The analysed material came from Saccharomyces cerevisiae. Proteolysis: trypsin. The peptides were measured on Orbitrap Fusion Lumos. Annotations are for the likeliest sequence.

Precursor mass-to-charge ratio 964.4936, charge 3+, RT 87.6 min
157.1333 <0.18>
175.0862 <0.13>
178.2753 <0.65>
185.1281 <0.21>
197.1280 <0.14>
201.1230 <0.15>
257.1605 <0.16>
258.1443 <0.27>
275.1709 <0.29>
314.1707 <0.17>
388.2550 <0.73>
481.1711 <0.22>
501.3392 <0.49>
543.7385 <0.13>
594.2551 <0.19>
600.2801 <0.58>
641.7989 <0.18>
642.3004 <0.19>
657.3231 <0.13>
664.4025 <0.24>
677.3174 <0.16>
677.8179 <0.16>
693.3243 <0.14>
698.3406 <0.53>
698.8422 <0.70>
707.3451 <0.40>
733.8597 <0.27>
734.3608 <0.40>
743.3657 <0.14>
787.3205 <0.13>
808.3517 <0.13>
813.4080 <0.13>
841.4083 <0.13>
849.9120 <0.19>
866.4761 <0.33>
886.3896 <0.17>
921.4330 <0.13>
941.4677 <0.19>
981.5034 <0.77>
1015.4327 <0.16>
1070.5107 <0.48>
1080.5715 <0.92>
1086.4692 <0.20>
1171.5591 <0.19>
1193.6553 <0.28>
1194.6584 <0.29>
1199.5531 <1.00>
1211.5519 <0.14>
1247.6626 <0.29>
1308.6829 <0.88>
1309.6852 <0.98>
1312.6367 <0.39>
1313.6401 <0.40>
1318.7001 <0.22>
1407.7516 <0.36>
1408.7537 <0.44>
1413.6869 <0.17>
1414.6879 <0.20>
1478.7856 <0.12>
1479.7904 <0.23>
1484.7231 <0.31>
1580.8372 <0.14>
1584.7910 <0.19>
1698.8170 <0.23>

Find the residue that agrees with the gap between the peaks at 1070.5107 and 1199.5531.
Measured gap 129.0424 versus residue mass 129.0426: a match to glutamate (E).

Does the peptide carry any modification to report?
Yes. What should be reported: oxidation on W20.

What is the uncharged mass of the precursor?
Subtract 1.00728 from the m/z and multiply the result by 3: 2890.459 Da.

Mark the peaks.
a2 at 157.13 | b2 at 185.13 | y2-H2O at 257.16 | y2-NH3 at 258.14 | y2 at 275.17 | b3 at 314.17 | y3 at 388.26 | internal DW[Oxidation]Y at 481.17 | y4 at 501.34 | internal DW[Oxidation]YL at 594.26 | b11^2 at 600.28 | y5 at 664.40 | b13-H2O^2 at 698.34 | b13-H2O^2+i at 698.84 | b13^2 at 707.35 | b14-H2O^2 at 733.86 | b14-H2O^2+i at 734.36 | b7 at 813.41 | b16^2 at 849.91 | y6 at 866.48 | b9 at 941.47 | y7 at 981.50 | b10 at 1070.51 | y8 at 1080.57 | a11 at 1171.56 | y9 at 1193.66 | y9+i at 1194.66 | b11 at 1199.55 | y10 at 1308.68 | y10+i at 1309.69 | b12 at 1312.64 | b12+i at 1313.64 | y11 at 1407.75 | y11+i at 1408.75 | b13 at 1413.69 | b13+i at 1414.69 | y12 at 1478.79 | b14 at 1484.72 | b16 at 1698.82

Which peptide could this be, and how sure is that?
IAEVDREGAEELTAVDIVDW[Oxidation]YLLQK, probability 90%

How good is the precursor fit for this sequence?
m/z (calc) = 964.4939; error = -0.4 ppm.